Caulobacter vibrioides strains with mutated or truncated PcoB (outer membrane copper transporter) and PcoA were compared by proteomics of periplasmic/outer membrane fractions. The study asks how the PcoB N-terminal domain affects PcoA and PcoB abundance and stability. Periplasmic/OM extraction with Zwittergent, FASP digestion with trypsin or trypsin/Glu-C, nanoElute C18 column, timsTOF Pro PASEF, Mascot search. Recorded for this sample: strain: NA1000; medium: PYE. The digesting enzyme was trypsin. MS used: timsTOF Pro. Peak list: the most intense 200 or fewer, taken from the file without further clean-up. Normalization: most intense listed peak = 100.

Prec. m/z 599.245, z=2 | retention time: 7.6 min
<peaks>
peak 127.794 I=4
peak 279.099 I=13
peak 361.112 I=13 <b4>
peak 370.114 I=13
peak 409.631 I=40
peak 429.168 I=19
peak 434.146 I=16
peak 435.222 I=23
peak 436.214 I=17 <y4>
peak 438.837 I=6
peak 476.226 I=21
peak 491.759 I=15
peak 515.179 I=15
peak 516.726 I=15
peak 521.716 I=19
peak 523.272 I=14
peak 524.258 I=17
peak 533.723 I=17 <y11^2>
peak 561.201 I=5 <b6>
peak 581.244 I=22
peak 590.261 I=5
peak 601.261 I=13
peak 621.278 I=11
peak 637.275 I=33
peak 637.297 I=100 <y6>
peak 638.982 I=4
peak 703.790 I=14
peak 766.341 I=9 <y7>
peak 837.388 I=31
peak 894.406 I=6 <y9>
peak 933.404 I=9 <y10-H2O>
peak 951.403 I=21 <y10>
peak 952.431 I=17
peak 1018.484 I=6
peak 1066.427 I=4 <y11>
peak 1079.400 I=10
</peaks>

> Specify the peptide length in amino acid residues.
12 residues long.

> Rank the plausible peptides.
MDGGAENSSSSR, confident, 99%

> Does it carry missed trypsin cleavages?
None were missed.